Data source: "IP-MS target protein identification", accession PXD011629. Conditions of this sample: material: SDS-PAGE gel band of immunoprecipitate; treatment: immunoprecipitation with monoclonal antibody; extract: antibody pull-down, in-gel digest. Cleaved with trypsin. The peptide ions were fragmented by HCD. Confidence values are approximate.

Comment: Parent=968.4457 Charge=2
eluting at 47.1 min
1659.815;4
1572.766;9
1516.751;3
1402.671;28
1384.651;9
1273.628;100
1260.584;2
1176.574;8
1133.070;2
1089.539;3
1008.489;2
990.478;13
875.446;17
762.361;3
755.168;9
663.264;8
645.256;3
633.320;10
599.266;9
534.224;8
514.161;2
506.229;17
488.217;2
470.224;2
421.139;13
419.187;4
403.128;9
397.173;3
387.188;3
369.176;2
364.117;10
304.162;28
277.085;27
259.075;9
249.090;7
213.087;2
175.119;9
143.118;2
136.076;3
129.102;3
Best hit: M[Oxidation]ESGIEPSVDLETLDER, probability 0.99
Modifications: oxidation on M1 | Molecular formula: C79H130N20O34S | Calculated mass: 1934.8779 Da | Explained intensity: 91% | Source protein: Glucose-induced degradation protein 8 homolog (GID8, Q9NWU2) | Species: Homo sapiens | Precursor neutral mass: 1934.877 Da
Identified fragments: 175.119 = y1; 213.087 = b2-CH4SO; 249.090 = a2; 259.075 = b2-H2O; 277.085 = b2; 304.162 = y2; 364.117 = b3; 387.188 = internal-ESGI; 403.128 = b4-H2O; 419.187 = y3; 421.139 = b4; 470.224 = b5-CH4SO; 506.229 = a5; 534.224 = b5; 599.266 = b6-CH4SO; 633.320 = y5; 645.256 = b6-H2O; 663.264 = b6; 762.361 = y6; 875.446 = y7; 990.478 = y8; 1089.539 = y9; 1176.574 = y10; 1273.628 = y11; 1384.651 = y12-H2O; 1402.671 = y12; 1572.766 = y14; 1659.815 = y15